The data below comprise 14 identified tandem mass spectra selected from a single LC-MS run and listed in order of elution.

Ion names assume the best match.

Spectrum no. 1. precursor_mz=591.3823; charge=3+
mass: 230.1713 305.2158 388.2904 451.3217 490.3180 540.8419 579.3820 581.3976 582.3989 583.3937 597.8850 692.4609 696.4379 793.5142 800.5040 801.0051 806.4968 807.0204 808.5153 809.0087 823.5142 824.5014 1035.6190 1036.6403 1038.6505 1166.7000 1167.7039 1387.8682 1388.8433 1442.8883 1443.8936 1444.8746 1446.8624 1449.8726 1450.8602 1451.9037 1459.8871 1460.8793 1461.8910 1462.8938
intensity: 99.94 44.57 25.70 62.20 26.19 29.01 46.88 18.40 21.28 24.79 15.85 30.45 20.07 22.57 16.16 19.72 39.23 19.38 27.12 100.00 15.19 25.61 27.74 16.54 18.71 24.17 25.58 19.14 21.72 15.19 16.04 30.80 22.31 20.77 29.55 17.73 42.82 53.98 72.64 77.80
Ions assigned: 305.2158 [cleaved tag], 451.3217 [y1], 490.3180 [b3^2], 540.8419 [b4^2], 579.3820 [y2], 692.4609 [y3], 793.5142 [y4], 1035.6190 [y6]
Candidate sequences:
- [TMTpro]-K[TMTpro]NQTLQK[TMTpro] (secure, 99%)
Mods: a TMTpro tag on the N-terminus, a TMTpro tag on K1 and a TMTpro tag on K7
Theoretical neutral mass: 1771.1138 Da
Measured neutral mass: 1771.125 Da
Order not fixed by the main ion series: N2-Q3

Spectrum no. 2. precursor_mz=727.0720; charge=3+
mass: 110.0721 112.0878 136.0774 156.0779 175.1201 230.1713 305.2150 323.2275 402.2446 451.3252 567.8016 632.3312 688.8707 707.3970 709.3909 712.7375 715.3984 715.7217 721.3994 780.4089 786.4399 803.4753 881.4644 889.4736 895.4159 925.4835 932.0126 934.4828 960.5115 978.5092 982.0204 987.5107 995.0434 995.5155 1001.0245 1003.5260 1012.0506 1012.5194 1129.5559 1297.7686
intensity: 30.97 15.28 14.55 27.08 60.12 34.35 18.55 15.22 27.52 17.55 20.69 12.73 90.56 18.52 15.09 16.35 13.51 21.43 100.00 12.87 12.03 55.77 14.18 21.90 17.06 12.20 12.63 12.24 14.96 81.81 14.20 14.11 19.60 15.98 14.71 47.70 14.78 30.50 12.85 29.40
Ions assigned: 112.0878 [Imm-R-NH3], 136.0774 [Imm-Y], 175.1201 [y1], 305.2150 [cleaved tag], 402.2446 [y3], 567.8016 [y9^2], 632.3312 [y10^2], 688.8707 [y11^2], 721.3994 [precursor-NH3^3], 780.4089 [y6], 786.4399 [b4-NH3], 803.4753 [b4], 881.4644 [y7], 889.4736 [b12^2], 960.5115 [y8-H2O], 978.5092 [y8]
Candidate sequences:
- [TMTpro]-RNLDIERPTYTNLNR (secure, 99%)
Mods: a TMTpro tag on the N-terminus
Theoretical neutral mass: 2178.1830 Da
Measured neutral mass: 2178.194 Da
Order not fixed by the main ion series: R1-D4, Y10-N12, L13-N14

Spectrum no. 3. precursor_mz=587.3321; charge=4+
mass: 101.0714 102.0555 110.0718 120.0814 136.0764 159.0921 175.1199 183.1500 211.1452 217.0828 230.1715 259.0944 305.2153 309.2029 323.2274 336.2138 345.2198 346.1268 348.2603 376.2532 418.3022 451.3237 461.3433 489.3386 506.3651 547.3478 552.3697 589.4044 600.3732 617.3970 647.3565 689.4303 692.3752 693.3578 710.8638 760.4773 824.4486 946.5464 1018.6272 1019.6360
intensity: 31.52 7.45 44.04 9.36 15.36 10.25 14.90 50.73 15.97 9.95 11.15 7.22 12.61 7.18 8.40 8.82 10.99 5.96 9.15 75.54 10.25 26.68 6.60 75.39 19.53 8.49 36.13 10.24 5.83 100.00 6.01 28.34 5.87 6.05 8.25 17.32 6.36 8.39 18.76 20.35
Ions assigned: 101.0714 [Imm-Q], 102.0555 [Imm-E], 110.0718 [Imm-H], 159.0921 [Imm-W], 183.1500 [int(PI-CO)], 211.1452 [int(PI)], 217.0828 [int(SE)], 259.0944 [int(EE)], 305.2153 [cleaved tag], 336.2138 [y3-H2O^2], 345.2198 [y3^2], 346.1268 [int(SEE)], 348.2603 [a1], 376.2532 [b1], 451.3237 [y1], 461.3433 [a2], 489.3386 [b2], 552.3697 [y2], 589.4044 [a3], 600.3732 [b3-NH3], 617.3970 [b3], 689.4303 [y3], 710.8638 [y9^2], 760.4773 [y4], 946.5464 [y5]
Candidate sequences:
- [TMTpro]-ALQPIVSEEEWAHTK[TMTpro] (secure, 99%)
Mods: a TMTpro tag on the N-terminus and a TMTpro tag on K15
Theoretical neutral mass: 2345.2876 Da
Protein match: Carnitine O-acetyltransferase (Crat, P47934)
Location: 53-67
Measured neutral mass: 2345.299 Da
Order not fixed by the main ion series: P4-V6, S7-E10

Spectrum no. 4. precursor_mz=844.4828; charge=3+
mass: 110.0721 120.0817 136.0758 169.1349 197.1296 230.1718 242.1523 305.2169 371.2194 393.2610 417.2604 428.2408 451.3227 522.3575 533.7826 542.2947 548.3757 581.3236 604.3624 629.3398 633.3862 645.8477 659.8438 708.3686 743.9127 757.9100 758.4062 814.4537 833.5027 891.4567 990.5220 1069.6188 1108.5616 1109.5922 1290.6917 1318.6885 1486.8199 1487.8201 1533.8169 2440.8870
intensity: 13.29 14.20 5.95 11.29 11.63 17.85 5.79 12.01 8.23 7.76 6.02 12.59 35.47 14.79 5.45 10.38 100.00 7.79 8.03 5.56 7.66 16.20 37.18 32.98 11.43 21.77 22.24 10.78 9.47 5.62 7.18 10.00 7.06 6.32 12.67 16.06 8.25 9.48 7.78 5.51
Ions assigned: 120.0817 [Imm-F], 136.0758 [Imm-Y], 169.1349 [int(PV-CO)], 197.1296 [int(PV)], 242.1523 [int(IAG)], 305.2169 [cleaved tag], 417.2604 [y5^2], 451.3227 [y1], 548.3757 [y2], 659.8438 [b8^2], 708.3686 [b9^2], 757.9100 [b10^2], 758.4062 [b10^2 13C], 814.4537 [b11^2], 833.5027 [y5], 1290.6917 [a8], 1318.6885 [b8]
Candidate sequences:
- [TMTpro]-RFGPYYTEPVIAGLDPK[TMTpro] (probable, 90%)
Mods: a TMTpro tag on the N-terminus and a TMTpro tag on K17
Theoretical neutral mass: 2530.4081 Da
Protein match: Proteasome subunit beta type-3 (Psmb3, Q9R1P1)
Location: 99-115
Measured neutral mass: 2530.427 Da
Order not fixed by the main ion series: R1-E8, G13-D15

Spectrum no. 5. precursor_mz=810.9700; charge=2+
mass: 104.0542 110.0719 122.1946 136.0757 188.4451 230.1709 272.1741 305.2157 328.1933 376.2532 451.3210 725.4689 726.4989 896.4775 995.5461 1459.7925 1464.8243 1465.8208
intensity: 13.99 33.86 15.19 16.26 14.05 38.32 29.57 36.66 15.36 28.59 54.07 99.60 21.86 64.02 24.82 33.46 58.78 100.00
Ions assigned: 136.0757 [Imm-Y], 272.1741 [y2], 305.2157 [cleaved tag], 376.2532 [b1], 725.4689 [y6], 896.4775 [b5], 995.5461 [b6]
Candidate sequences:
- [TMTpro]-ALYEDVILQPR (probable, 90%)
Mods: a TMTpro tag on the N-terminus
Theoretical neutral mass: 1619.9207 Da
Protein match: E1A-binding protein p400 (Ep400, Q8CHI8)
Location: 1333-1343
Measured neutral mass: 1619.925 Da
Order not fixed by the main ion series: L2-D5, I7-Q9, P10-R11

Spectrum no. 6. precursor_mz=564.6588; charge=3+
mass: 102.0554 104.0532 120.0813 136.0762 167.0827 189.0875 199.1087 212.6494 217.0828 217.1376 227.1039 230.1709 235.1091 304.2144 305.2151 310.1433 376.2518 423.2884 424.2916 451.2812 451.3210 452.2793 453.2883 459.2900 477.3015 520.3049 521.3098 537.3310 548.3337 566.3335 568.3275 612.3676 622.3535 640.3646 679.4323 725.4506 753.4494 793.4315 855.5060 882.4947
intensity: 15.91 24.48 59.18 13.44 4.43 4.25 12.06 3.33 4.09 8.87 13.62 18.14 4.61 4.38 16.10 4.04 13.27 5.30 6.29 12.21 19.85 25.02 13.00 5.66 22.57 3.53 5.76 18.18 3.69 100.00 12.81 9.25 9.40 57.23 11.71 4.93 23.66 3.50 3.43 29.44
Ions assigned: 102.0554 [Imm-E], 104.0532 [Imm-M], 136.0762 [Imm-Y], 305.2151 [cleaved tag], 376.2518 [b1], 451.3210 [y1], 459.2900 [b2-H2O], 477.3015 [b2], 548.3337 [y2-H2O], 612.3676 [a3], 622.3535 [b3-H2O], 640.3646 [b3], 679.4323 [y3], 725.4506 [a4], 753.4494 [b4], 882.4947 [b5]
Candidate sequences:
- [TMTpro]-ATYLEMLDK[TMTpro] (secure, 99%)
Mods: a TMTpro tag on the N-terminus and a TMTpro tag on K9
Theoretical neutral mass: 1690.9461 Da
Protein match: Protein MON2 homolog (Mon2, Q80TL7)
Location: 464-472
Measured neutral mass: 1690.955 Da
Order not fixed by the main ion series: L7-D8

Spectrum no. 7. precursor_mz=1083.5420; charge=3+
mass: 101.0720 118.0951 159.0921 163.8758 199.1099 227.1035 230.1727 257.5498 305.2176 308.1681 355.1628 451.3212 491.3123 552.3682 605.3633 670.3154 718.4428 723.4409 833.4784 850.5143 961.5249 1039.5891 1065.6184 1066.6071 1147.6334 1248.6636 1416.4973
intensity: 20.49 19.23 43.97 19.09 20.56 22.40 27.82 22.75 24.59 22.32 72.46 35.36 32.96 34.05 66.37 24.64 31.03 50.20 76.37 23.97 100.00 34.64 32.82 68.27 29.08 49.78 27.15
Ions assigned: 101.0720 [Imm-Q], 159.0921 [Imm-W], 199.1099 [int(TP)], 227.1035 [int(PE)], 305.2176 [cleaved tag], 355.1628 [int(PEQ)], 451.3212 [y1], 491.3123 [b2], 552.3682 [y2], 605.3633 [b3], 718.4428 [b4], 723.4409 [y4], 833.4784 [b5], 961.5249 [b6], 1248.6636 [b8]
Candidate sequences:
- [TMTpro]-SVNLDQWTPEQIQC[Carbamidomethyl]M[Oxidation]QDMGNTK[TMTpro] via the M+1 peak (probable, 90%)
Mods: a TMTpro tag on the N-terminus, carbamidomethylation on C14, oxidation on M15 and a TMTpro tag on K22
Theoretical neutral mass: 3246.5605 Da
Measured neutral mass: 3247.604 Da (M+1 peak)
Order not fixed by the main ion series: S1-V2, W7-T8, P9-M18, G19-N20

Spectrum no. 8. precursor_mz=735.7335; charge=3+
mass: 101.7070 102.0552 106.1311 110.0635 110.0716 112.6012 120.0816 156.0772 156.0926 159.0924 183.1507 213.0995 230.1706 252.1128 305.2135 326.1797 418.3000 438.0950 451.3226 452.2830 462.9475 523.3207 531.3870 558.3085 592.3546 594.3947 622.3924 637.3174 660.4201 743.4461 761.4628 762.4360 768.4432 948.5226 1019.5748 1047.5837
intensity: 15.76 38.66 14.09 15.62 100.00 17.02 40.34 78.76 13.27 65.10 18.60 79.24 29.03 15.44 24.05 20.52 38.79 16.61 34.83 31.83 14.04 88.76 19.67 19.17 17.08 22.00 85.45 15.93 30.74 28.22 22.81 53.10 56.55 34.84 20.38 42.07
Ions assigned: 102.0552 [Imm-E], 120.0816 [Imm-F], 418.3000 [b1], 531.3870 [b2], 558.3085 [y6], 660.4201 [b3], 761.4628 [b4], 768.4432 [y8], 1019.5748 [b6]
Candidate sequences:
- [TMTpro]-LLETEEEAAFPLGGATPR (probable, 90%)
Mods: a TMTpro tag on the N-terminus
Theoretical neutral mass: 2204.1650 Da
Protein match: Amine oxidase [copper-containing] 3 (Aoc3, O70423)
Location: 568-585
Measured neutral mass: 2204.179 Da
Order not fixed by the main ion series: E7-F10, P11-L12, G13-R18

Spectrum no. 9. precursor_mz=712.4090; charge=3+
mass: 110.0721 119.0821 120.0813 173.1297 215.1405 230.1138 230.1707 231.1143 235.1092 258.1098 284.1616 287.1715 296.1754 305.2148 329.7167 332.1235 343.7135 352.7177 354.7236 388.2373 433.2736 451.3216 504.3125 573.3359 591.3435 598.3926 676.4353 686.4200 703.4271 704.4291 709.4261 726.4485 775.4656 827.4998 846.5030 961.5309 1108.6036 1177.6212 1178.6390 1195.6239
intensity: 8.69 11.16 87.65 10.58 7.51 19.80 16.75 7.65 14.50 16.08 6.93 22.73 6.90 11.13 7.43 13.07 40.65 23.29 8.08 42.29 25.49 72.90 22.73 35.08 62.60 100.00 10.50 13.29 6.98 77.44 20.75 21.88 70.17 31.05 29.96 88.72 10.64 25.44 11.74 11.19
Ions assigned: 120.0813 [Imm-F], 215.1405 [int(IT)], 230.1138 [int(TQ)], 235.1092 [int(FS)], 258.1098 [int(AAD)], 305.2148 [cleaved tag], 433.2736 [b1], 451.3216 [y1], 504.3125 [b2], 573.3359 [b3-H2O], 591.3435 [b3], 598.3926 [y2], 676.4353 [a4], 686.4200 [b4-H2O], 704.4291 [b4], 709.4261 [y3-NH3], 726.4485 [y3], 775.4656 [b5], 827.4998 [y4], 846.5030 [b6], 961.5309 [b7], 1108.6036 [b8], 1177.6212 [b9-H2O], 1195.6239 [b9]
Candidate sequences:
- [TMTpro]-QASLAADFSITQFK[TMTpro] (secure, 99%)
Mods: a TMTpro tag on the N-terminus and a TMTpro tag on K14
Theoretical neutral mass: 2134.1920 Da
Protein match: Probable phospholipid-transporting ATPase IIA (Atp9a, O70228)
Location: 809-822
Measured neutral mass: 2134.205 Da
Order not fixed by the main ion series: none

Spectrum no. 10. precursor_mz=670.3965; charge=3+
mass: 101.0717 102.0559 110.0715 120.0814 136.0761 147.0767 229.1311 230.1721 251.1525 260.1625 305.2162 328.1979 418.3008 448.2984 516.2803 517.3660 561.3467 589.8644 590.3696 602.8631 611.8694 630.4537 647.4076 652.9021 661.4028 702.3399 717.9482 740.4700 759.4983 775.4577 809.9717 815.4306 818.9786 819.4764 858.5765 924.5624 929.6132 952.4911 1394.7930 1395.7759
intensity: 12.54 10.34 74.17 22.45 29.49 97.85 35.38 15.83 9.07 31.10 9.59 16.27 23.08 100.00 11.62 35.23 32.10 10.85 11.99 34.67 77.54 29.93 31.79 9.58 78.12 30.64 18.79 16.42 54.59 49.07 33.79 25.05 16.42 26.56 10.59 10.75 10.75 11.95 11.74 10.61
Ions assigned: 101.0717 [Imm-Q], 102.0559 [Imm-E], 147.0767 [y1], 260.1625 [y2], 305.2162 [cleaved tag], 448.2984 [b3^2], 561.3467 [b5^2], 602.8631 [b6-H2O^2], 611.8694 [b6^2], 661.4028 [b7^2], 717.9482 [b8^2], 775.4577 [b9^2], 809.9717 [b10-H2O^2], 818.9786 [b10^2], 819.4764 [b10^2 13C]
Candidate sequences:
- [TMTpro]-SAK[TMTpro]PETVIDSLLQ (probable, 90%)
Mods: a TMTpro tag on the N-terminus and a TMTpro tag on K3
Theoretical neutral mass: 2008.1702 Da
Protein match: Kinesin-like protein KIF3A (Kif3a, P28741)
Location: 689-701
Measured neutral mass: 2008.168 Da
Order not fixed by the main ion series: S1-K3, P4-E5

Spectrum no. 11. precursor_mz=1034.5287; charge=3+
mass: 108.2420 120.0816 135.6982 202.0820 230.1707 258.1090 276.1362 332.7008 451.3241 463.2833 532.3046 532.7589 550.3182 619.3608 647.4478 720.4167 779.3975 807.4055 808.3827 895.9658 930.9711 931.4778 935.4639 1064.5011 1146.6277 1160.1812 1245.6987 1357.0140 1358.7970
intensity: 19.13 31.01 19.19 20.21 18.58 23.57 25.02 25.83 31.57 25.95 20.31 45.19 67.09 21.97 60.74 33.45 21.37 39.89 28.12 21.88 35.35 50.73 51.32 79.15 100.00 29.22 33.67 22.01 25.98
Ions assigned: 120.0816 [Imm-F], 258.1090 [int(QE)], 276.1362 [int(QF)], 463.2833 [b2], 532.3046 [b3-H2O], 550.3182 [b3], 619.3608 [y5], 720.4167 [y6], 807.4055 [b5], 931.4778 [y8-NH3], 935.4639 [b6], 1064.5011 [b7], 1146.6277 [y10], 1245.6987 [y11], 1358.7970 [y12]
Candidate sequences:
- [TMTpro]-ASSPC[Carbamidomethyl]QEFEQFQIVPTVETPYLAR (probable, 90%)
Mods: a TMTpro tag on the N-terminus and carbamidomethylation on C5
Theoretical neutral mass: 3100.5500 Da
Protein match: Kinesin-like protein KIF1B (Kif1b, Q60575)
Location: 1657-1680
Measured neutral mass: 3100.564 Da
Order not fixed by the main ion series: A1-S2, P4-C5, F8-Q12, P15-E18, P20-R24

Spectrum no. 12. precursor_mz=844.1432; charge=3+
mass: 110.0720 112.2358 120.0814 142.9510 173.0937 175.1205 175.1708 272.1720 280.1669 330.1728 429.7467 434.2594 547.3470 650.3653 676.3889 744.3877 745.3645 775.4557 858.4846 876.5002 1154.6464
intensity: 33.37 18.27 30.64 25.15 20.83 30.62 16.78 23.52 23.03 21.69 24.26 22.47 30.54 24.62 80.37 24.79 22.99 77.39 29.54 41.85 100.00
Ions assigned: 173.0937 [int(TA)], 175.1205 [y1], 272.1720 [y2], 434.2594 [b1], 547.3470 [b2], 676.3889 [b3], 744.3877 [y6], 775.4557 [b4], 858.4846 [b5-H2O], 876.5002 [b5], 1154.6464 [y10]
Candidate sequences:
- [TMTpro]-EIEVTATQSIPSLLLEETPR (probable, 90%)
Mods: a TMTpro tag on the N-terminus
Theoretical neutral mass: 2529.3862 Da
Measured neutral mass: 2529.408 Da
Order not fixed by the main ion series: A6-I10, P11-L14, L15-T18

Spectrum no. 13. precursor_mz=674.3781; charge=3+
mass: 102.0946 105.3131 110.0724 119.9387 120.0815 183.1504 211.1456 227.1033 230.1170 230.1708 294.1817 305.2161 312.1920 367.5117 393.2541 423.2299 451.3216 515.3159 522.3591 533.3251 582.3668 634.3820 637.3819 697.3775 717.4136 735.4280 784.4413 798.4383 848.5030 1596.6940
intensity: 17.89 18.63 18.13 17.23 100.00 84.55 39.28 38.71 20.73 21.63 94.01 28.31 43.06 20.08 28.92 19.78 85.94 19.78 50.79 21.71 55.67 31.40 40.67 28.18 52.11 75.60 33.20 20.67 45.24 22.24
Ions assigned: 120.0815 [Imm-F], 305.2161 [cleaved tag], 451.3216 [y1], 515.3159 [b2-H2O], 533.3251 [b2], 582.3668 [y2], 634.3820 [b3], 697.3775 [y3], 717.4136 [b4-H2O], 735.4280 [b4], 798.4383 [y4], 848.5030 [b5]
Candidate sequences:
- [TMTpro]-LDTTLIDFTDMK[TMTpro] (secure, 99%)
Mods: a TMTpro tag on the N-terminus and a TMTpro tag on K12
Theoretical neutral mass: 2020.1048 Da
Protein match: Ankyrin repeat domain-containing protein 13C (Ankrd13c, Q3UX43)
Location: 260-271
Measured neutral mass: 2020.112 Da
Order not fixed by the main ion series: L1-D2, I6-F8

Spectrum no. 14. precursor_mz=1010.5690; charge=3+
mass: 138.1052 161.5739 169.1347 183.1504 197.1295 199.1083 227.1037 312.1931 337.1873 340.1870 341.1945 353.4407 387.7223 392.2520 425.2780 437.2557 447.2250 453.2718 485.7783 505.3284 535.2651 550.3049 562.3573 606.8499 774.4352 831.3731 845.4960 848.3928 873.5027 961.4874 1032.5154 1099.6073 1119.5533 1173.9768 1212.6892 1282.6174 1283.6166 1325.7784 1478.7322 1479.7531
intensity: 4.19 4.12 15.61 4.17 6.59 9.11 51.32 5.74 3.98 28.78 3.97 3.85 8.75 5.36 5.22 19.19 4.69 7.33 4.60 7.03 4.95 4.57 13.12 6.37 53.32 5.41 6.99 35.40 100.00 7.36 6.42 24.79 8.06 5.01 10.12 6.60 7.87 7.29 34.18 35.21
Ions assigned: 169.1347 [int(VP-CO)], 197.1295 [int(VP)], 199.1083 [int(PE-CO)], 227.1037 [int(PE)], 340.1870 [int(PEL)], 392.2520 [b1], 447.2250 [int(PVYS)], 453.2718 [int(PELI)], 505.3284 [b2], 535.2651 [y4], 562.3573 [b3], 774.4352 [b5], 831.3731 [y7-NH3], 848.3928 [y7], 873.5027 [b6], 961.4874 [y8], 1032.5154 [y9], 1099.6073 [b8], 1119.5533 [y10], 1212.6892 [b9], 1282.6174 [y11], 1283.6166 [y11 13C], 1325.7784 [b10], 1478.7322 [y13]
Candidate sequences:
- [TMTpro]-SLGPDVPELIILPVYSALPSEMQTR (probable, 90%)
Mods: a TMTpro tag on the N-terminus
Theoretical neutral mass: 3028.6480 Da
Protein match: ATP-dependent RNA helicase DHX8 (Dhx8, A2A4P0)
Location: 823-847
Measured neutral mass: 3028.685 Da
Order not fixed by the main ion series: P4-D5, P7-E8, P13-V14, P19-E21, M22-R25

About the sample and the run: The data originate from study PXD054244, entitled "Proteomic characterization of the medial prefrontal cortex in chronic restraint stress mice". Source species: Mus musculus. Sample details: material: medial prefrontal cortex. The protease used was trypsin. Data were collected on Orbitrap Fusion Lumos.